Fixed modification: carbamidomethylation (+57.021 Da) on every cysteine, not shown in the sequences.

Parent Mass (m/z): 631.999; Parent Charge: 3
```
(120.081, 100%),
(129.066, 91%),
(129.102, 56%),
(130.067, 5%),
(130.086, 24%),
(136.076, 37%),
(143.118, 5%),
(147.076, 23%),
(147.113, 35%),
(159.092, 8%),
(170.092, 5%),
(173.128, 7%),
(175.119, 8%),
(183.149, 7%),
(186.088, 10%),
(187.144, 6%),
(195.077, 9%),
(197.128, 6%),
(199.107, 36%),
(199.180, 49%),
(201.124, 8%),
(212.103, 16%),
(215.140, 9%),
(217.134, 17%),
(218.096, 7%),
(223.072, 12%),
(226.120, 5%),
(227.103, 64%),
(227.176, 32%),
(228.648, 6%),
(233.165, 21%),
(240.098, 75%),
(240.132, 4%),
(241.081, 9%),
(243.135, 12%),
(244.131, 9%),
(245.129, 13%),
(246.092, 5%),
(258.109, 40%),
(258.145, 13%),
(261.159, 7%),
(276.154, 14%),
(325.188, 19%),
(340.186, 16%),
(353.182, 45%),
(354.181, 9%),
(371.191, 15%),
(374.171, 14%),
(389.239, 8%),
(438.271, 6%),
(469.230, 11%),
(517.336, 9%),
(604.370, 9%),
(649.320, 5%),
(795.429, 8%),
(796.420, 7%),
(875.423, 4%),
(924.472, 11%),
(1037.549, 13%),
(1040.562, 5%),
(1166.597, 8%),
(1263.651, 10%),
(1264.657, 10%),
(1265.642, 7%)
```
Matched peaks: y1 at 147.113 | y2 at 276.154 | y3 at 389.239 | y4 at 517.336 | y6 at 795.429 | y7 at 924.472 | y8 at 1037.549 | y9 at 1166.597 | y10 at 1263.651 | b2 at 258.109 | b3 at 371.191 | y1-H2O at 129.102 | y1-NH3 at 130.086 | y2-H2O at 258.145 | y2-NH3++ at 130.067 | b2-H2O at 240.098 | b2-NH3 at 241.081 | b3-H2O at 353.182 | internal PE-CO at 199.107 | internal LI-CO at 199.180 | internal EI-CO at 215.140 | internal FP-CO at 217.134 | internal PE at 227.103 | internal LI at 227.176 | internal IF-CO at 233.165 | internal EI at 243.135 | internal DK at 244.131 | internal FP at 245.129 | internal IF at 261.159 | internal PEI at 340.186 | internal FPE at 374.171 | internal PEIE at 469.230 | imm F at 120.081 | imm Y at 136.076 | y10 isotope at 1264.657
Proposed peptide: EQLIFPEIEYDKIEK
Posterior probability: 99%
Not ruled out: none
Mods: none
Molecular formula: C88H136N18O28
Calculated monoisotopic mass: 1892.9771 Da
Bond coverage: 11 of 14
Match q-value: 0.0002
Precursor neutral mass: 1892.975 Da
Order not shown by the fragments: E1-Q2, I4-F5, Y10-D11

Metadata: Enzyme used for proteolysis: trypsin. The peptide ions were fragmented by HCD; the mass spectrometer was Q Exactive HF.